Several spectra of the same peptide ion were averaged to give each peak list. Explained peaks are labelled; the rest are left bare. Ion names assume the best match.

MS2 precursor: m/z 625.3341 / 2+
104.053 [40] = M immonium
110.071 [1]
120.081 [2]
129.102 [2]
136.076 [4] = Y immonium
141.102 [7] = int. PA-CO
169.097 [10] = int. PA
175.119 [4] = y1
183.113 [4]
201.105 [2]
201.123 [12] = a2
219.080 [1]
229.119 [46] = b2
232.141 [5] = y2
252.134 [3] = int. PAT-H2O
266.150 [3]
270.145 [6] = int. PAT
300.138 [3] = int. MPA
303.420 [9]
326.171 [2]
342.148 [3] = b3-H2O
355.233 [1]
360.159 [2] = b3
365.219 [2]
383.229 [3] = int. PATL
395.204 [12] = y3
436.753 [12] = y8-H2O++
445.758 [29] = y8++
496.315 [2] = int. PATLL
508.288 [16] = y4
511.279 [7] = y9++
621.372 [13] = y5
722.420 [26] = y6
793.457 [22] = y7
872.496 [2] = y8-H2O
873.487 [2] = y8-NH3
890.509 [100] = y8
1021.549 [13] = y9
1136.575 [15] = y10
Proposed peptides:
- IDMPATLLYGR (confidence 99%)
Modifications: none
Chemical formula: C56H92N14O16S
Order not fixed by the main ion series: none

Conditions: The sample analysed here came from Escherichia coli. Fragmentation technique: HCD.